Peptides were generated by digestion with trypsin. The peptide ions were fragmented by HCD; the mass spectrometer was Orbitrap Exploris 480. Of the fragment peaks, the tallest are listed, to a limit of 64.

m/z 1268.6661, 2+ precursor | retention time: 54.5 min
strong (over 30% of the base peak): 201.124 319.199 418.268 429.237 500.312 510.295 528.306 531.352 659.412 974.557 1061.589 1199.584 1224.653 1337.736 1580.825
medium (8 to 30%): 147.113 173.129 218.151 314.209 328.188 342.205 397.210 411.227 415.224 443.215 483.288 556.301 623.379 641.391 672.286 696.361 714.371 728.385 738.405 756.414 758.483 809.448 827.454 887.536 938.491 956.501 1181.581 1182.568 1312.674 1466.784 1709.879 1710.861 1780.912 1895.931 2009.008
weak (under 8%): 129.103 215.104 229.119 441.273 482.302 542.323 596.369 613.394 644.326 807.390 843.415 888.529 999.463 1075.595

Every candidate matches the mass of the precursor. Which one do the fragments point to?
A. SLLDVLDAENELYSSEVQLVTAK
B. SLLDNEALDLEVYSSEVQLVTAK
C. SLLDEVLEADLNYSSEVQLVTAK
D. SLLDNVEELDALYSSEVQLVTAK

Answer: A
b and y ion matches: 27 for A, 15 for B, 15 for C and 17 for D.

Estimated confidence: confident, 99%
Interpreted peaks:
129.103: y1-H2O
147.113: y1
173.129: a2
201.124: b2
215.104: int DV
218.151: y2
229.119: int LD
314.209: b3
319.199: y3
328.188: int LDV
342.205: int LLD
411.227: b4-H2O
418.268: y4
429.237: b4
441.273: int LLDV
443.215: int DVLD
500.312: a5
510.295: b5-H2O
528.306: b5
531.352: y5
613.394: a6
623.379: b6-H2O
641.391: b6
659.412: y6
738.405: b7-H2O
756.414: b7
758.483: y7
809.448: b8-H2O
827.454: b8
938.491: b9-H2O
956.501: b9
974.557: y9
1061.589: y10
1181.581: b11-H2O
1182.568: b11-NH3
1199.584: b11
1224.653: y11
1312.674: b12
1337.736: y12
1466.784: y13
1580.825: y14
1709.879: y15
1780.912: y16
1895.931: y17
2009.008: y18